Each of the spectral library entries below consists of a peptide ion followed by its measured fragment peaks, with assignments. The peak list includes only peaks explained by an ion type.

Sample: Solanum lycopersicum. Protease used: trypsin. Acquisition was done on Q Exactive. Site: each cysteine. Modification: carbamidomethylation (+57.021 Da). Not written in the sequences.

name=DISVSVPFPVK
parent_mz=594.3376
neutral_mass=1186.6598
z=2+
| Peak | m/z (Th) | Int. (%) | annotation |
| --- | --- | --- | --- |
| 1 | 120.0806 | 5 | imm F |
| 2 | 129.1019 | 7 | y1-18 |
| 3 | 130.0863 | 5 | y1-17 |
| 4 | 147.1129 | 15 | y1 |
| 5 | 159.1126 | 17 | internal SV-28 |
| 6 | 169.0978 | 2 | internal SV-18 |
| 7 | 169.1333 | 9 | internal VP-28 |
| 8 | 187.1079 | 7 | internal SV |
| 9 | 197.1285 | 8 | internal VP |
| 10 | 201.1234 | 100 | a2 |
| 11 | 217.1334 | 6 | internal PF-28 |
| 12 | 229.1181 | 22 | b2 |
| 13 | 245.1282 | 7 | internal PF |
| 14 | 256.1289 | 9 | internal SVS-18 |
| 15 | 274.1394 | 3 | internal SVS |
| 16 | 298.1401 | 23 | b3-18 |
| 17 | 316.1501 | 8 | b3 |
| 18 | 325.2246 | 1 | y3-18 |
| 19 | 342.1816 | 1 | internal PFP |
| 20 | 343.2339 | 57 | y3 |
| 21 | 397.2096 | 2 | b4-18 |
| 22 | 441.2489 | 6 | internal VPFP |
| 23 | 490.3041 | 7 | y4 |
| 24 | 587.3542 | 51 | y5 |
| 25 | 686.4261 | 5 | y6 |
| 26 | 773.4560 | 23 | y7 |
| 27 | 872.5238 | 7 | y8 |
| 28 | 959.5585 | 26 | y9 |
Posterior probability: 99%

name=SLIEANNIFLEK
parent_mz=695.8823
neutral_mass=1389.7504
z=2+
| Peak | m/z (Th) | Int. (%) | annotation |
| --- | --- | --- | --- |
| 1 | 120.0810 | 65 | imm F |
| 2 | 129.1027 | 33 | y1-18 |
| 3 | 130.0863 | 9 | y1-17 |
| 4 | 147.1127 | 25 | y1 |
| 5 | 173.1286 | 100 | a2 |
| 6 | 201.1235 | 67 | b2 |
| 7 | 215.1397 | 26 | internal IE-28 |
| 8 | 233.1653 | 6 | internal IF-28 |
| 9 | 243.1346 | 28 | internal IE |
| 10 | 258.1449 | 9 | y2-18 |
| 11 | 261.1595 | 6 | internal IF |
| 12 | 276.1552 | 6 | y2 |
| 13 | 314.2078 | 7 | b3 |
| 14 | 389.2399 | 9 | y3 |
| 15 | 489.2480 | 5 | internal NNIF |
| 16 | 536.3095 | 35 | y4 |
| 17 | 877.4797 | 16 | y7 |
| 18 | 948.5134 | 42 | y8 |
| 19 | 1059.5452 | 7 | y9-18 |
| 20 | 1077.5508 | 52 | y9 |
| 21 | 1190.6406 | 21 | y10 |
Posterior probability: 99%

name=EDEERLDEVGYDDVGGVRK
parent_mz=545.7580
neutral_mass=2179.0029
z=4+
| Peak | m/z (Th) | Int. (%) | annotation |
| --- | --- | --- | --- |
| 1 | 129.1026 | 19 | y1-18 |
| 2 | 136.0758 | 92 | imm Y |
| 3 | 147.1127 | 10 | y1 |
| 4 | 193.0973 | 49 | internal GY-28 |
| 5 | 201.1230 | 20 | internal LD-28 |
| 6 | 217.0819 | 4 | a2 |
| 7 | 221.0926 | 19 | internal GY |
| 8 | 227.0660 | 15 | b2-18 |
| 9 | 229.1185 | 10 | internal LD |
| 10 | 245.0772 | 16 | b2 |
| 11 | 279.0978 | 9 | internal YD |
| 12 | 308.2000 | 15 | y6^2+ |
| 13 | 336.1194 | 16 | internal GYD |
| 14 | 365.7141 | 10 | y7^2+ |
| 15 | 394.1248 | 9 | internal YDD |
| 16 | 423.2281 | 12 | y8^2+ |
| 17 | 451.1467 | 11 | internal GYDD |
| 18 | 459.3048 | 12 | y4 |
| 19 | 504.7610 | 10 | y9^2+ |
| 20 | 514.2653 | 12 | internal ERLD |
| 21 | 516.3253 | 100 | y5 |
| 22 | 533.2691 | 35 | y10^2+ |
| 23 | 582.8103 | 8 | y11^2+ |
| 24 | 615.3942 | 32 | y6 |
| 25 | 641.2516 | 21 | b5-18 |
| 26 | 730.4203 | 25 | y7 |
| 27 | 754.3365 | 11 | b6-18 |
| 28 | 772.3490 | 7 | b6 |
| 29 | 845.4469 | 42 | y8 |
| 30 | 869.3630 | 34 | b7-18 |
| 31 | 887.3718 | 11 | b7 |
| 32 | 998.4067 | 44 | b8-18 |
| 33 | 1016.4241 | 11 | b8 |
| 34 | 1065.5352 | 12 | y10 |
| 35 | 1172.5145 | 7 | b10 |
Posterior probability: 99%

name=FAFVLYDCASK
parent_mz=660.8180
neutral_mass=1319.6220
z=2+
| Peak | m/z (Th) | Int. (%) | annotation |
| --- | --- | --- | --- |
| 1 | 120.0810 | 100 | imm F |
| 2 | 129.1020 | 5 | y1-18 |
| 3 | 133.0427 | 2 | imm C(cam) |
| 4 | 136.0754 | 8 | imm Y |
| 5 | 147.1125 | 4 | y1 |
| 6 | 185.1651 | 3 | internal VL-28 |
| 7 | 191.1180 | 30 | a2 |
| 8 | 213.1594 | 2 | internal VL |
| 9 | 219.1129 | 44 | b2 |
| 10 | 219.1480 | 21 | internal FV-28 |
| 11 | 234.1447 | 7 | y2 |
| 12 | 247.1440 | 9 | internal FV |
| 13 | 276.0639 | 2 | internal DC |
| 14 | 305.1814 | 6 | y3 |
| 15 | 318.1812 | 5 | internal AFV |
| 16 | 319.1063 | 2 | internal CAS |
| 17 | 347.1020 | 1 | internal DCA |
| 18 | 360.2294 | 3 | internal FVL |
| 19 | 366.1812 | 22 | b3 |
| 20 | 392.1827 | 1 | internal LYD |
| 21 | 439.1297 | 5 | internal YDC |
| 22 | 465.2084 | 14 | y4 |
| 23 | 510.1664 | 2 | internal YDCA |
| 24 | 580.2386 | 16 | y5 |
| 25 | 743.3019 | 36 | y6 |
| 26 | 856.3870 | 48 | y7 |
| 27 | 955.4548 | 20 | y8 |
| 28 | 1102.5193 | 14 | y9 |
| 29 | 1173.5582 | 5 | y10 |
Posterior probability: 99%

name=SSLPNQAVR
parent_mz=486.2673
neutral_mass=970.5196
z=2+
| Peak | m/z (Th) | Int. (%) | annotation |
| --- | --- | --- | --- |
| 1 | 147.0762 | 4 | a2 |
| 2 | 157.0611 | 3 | b2-18 |
| 3 | 175.0713 | 9 | b2 |
| 4 | 175.1190 | 15 | y1 |
| 5 | 184.1081 | 2 | internal PN-28 |
| 6 | 212.1038 | 6 | internal PN |
| 7 | 270.1445 | 10 | b3-18 |
| 8 | 334.1806 | 2 | y6-17^2+ |
| 9 | 342.6924 | 30 | y6^2+ |
| 10 | 345.2256 | 7 | y3 |
| 11 | 473.2847 | 8 | y4 |
| 12 | 570.3000 | 2 | y5-17 |
| 13 | 587.3287 | 19 | y5 |
| 14 | 667.3517 | 4 | y6-17 |
| 15 | 684.3790 | 100 | y6 |
| 16 | 797.4611 | 7 | y7 |
Posterior probability: 99%

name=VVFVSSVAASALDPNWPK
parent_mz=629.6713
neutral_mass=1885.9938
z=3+
| Peak | m/z (Th) | Int. (%) | annotation |
| --- | --- | --- | --- |
| 1 | 120.0808 | 34 | imm F |
| 2 | 129.1020 | 23 | y1-18 |
| 3 | 147.1129 | 7 | y1 |
| 4 | 159.0914 | 16 | imm W |
| 5 | 171.1493 | 80 | a2 |
| 6 | 199.1433 | 34 | b2 |
| 7 | 201.1234 | 31 | internal LD-28 |
| 8 | 212.1031 | 29 | internal PN |
| 9 | 219.1493 | 17 | internal VF-28 |
| 10 | 229.1180 | 8 | internal LD |
| 11 | 244.1662 | 28 | y2 |
| 12 | 247.1443 | 17 | internal VF |
| 13 | 321.1729 | 16 | y5^2+ |
| 14 | 346.2132 | 19 | b3 |
| 15 | 398.1834 | 16 | internal PNW |
| 16 | 430.2445 | 17 | y3 |
| 17 | 445.2757 | 6 | b4 |
| 18 | 513.2070 | 5 | internal DPNW |
| 19 | 601.3384 | 7 | b6-18 |
| 20 | 619.3487 | 8 | b6 |
| 21 | 624.3245 | 6 | y5-17 |
| 22 | 641.3394 | 100 | y5 |
| 23 | 700.4070 | 5 | b7-18 |
| 24 | 756.3694 | 27 | y6 |
| 25 | 771.4449 | 5 | b8-18 |
| 26 | 789.4557 | 6 | b8 |
| 27 | 869.4515 | 25 | y7 |
| 28 | 940.4799 | 7 | y8 |
| 29 | 1027.5133 | 20 | y9 |
Posterior probability: 99%